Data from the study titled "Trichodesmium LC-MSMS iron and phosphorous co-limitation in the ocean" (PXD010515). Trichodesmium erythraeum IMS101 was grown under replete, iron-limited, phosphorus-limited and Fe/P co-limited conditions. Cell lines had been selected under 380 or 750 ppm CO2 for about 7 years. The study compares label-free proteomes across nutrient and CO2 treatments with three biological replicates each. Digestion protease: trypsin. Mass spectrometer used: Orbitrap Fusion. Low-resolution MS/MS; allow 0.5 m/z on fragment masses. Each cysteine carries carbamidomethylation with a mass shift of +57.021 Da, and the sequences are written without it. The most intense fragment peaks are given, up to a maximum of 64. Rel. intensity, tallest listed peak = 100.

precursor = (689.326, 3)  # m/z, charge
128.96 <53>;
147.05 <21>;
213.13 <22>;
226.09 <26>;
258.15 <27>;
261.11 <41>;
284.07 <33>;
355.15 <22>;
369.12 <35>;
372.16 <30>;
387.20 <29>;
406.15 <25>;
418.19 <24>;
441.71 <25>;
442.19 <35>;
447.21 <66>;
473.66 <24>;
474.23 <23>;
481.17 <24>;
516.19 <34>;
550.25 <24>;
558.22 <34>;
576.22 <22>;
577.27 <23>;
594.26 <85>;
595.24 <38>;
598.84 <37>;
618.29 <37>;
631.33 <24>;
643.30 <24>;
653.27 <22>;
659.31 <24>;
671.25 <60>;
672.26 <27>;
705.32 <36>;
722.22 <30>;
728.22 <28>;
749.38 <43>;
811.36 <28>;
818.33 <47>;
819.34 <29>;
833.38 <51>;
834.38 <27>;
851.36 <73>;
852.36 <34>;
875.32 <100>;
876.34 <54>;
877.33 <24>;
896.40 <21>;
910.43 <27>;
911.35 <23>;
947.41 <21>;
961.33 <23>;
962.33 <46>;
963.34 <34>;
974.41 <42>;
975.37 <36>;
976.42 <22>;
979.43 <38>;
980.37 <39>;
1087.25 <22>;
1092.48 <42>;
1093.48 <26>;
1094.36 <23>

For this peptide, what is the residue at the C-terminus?
K = lysine.

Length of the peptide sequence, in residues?
It has 18 residues.

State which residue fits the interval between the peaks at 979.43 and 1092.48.
Gap: 113.05 | Match: leucine or isoleucine (L/I) | Residue mass: 113.08

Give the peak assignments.
y1 +K 147.05 | y2 +N 261.11 | y4 +GE 447.21 | y5 +F 594.26 | y6 +Q 722.22 | y7 +E 851.36 | y8 +Q 979.43 | y9 +L 1092.48 | b3 +FSH 372.16 | b5 +EG 558.22 | b6 +L 671.25 | b7 +M[+15.9949] 818.33 | b8 +G 875.32 | b9 +V 974.41 | y5-H2O 576.22 | y5-NH3 577.27 | y8-H2O 961.33 | b6-H2O 653.27 | a6 643.30 | y5 iso1 595.24 | b6 iso1 672.26 | b7 iso1 819.34 | y7 iso1 852.36 | b8 iso1 876.34 | y9 iso1 1093.48

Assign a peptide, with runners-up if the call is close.
FSHEGLM[+15.9949]GVLQEQFGENK (99%)

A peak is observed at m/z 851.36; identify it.
The signal at m/z 851.36 is annotated y7: the last 7 residues (EQFGENK), charge 1+.

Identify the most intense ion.
m/z: 875.32 | Ion: b8 | Description: the first 8 residues (FSHEGLMG), charge 1+

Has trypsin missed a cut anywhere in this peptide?
No missed sites.